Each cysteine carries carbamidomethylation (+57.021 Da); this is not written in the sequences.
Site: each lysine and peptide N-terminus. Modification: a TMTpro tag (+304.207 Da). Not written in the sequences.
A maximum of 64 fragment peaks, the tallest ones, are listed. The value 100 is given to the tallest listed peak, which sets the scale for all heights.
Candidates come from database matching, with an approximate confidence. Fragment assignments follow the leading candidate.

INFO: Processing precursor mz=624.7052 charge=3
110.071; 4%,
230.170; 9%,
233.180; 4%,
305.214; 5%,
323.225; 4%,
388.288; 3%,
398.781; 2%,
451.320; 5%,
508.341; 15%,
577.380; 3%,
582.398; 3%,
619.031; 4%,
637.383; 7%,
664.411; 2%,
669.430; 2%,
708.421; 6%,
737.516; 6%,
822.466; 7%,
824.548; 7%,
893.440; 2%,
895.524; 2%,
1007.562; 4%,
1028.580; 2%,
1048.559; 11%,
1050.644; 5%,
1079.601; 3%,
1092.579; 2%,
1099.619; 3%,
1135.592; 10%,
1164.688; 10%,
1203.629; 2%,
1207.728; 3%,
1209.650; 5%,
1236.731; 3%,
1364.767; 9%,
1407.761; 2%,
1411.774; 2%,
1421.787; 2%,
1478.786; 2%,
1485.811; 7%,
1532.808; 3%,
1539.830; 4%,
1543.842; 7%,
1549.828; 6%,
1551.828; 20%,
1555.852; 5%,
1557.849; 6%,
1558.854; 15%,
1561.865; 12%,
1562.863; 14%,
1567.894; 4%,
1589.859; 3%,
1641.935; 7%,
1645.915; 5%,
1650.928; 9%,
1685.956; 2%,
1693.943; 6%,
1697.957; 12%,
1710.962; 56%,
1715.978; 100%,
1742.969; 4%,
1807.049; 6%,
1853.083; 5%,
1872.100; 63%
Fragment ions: 305.214 [tag ion], 451.320 [y1], 508.341 [y2], 619.031 [p-NH3^3], 637.383 [y3], 708.421 [y4], 737.516 [b1], 822.466 [y5], 824.548 [b2], 1048.559 [y7], 1050.644 [b4], 1135.592 [y8], 1164.688 [b5], 1364.767 [b7], 1421.787 [b8], 1872.100 [p]
Peptide matches:
1) KSPENAEGK - 99%
PTMs: only the fixed ones
Molecular formula: C63[13C]21H141N15[15N]6O25
Theoretical neutral mass: 1871.0934 Da
Precursor mass error: +0.2 ppm
Bond coverage: 7 of 8
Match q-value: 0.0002
Protein: High mobility group nucleosome-binding domain-containing protein 3 (Hmgn3, Q66H40)
Residues: 5-13
Measured neutral mass: 1871.094 Da
Residues whose order the peaks leave open: P3-E4

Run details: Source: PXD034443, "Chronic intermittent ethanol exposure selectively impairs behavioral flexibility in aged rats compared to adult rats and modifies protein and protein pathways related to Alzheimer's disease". Biological source: Rattus norvegicus. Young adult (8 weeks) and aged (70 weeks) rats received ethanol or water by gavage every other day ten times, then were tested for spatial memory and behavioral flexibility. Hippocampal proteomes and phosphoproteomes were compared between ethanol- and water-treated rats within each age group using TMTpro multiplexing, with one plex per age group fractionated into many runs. Sample conditions: material: hippocampus; time: young adult (8 weeks old at start); tmt mix: ethanol gavage and water gavage rats; fraction: 5. Digestion: trypsin. Measured on Q Exactive HF.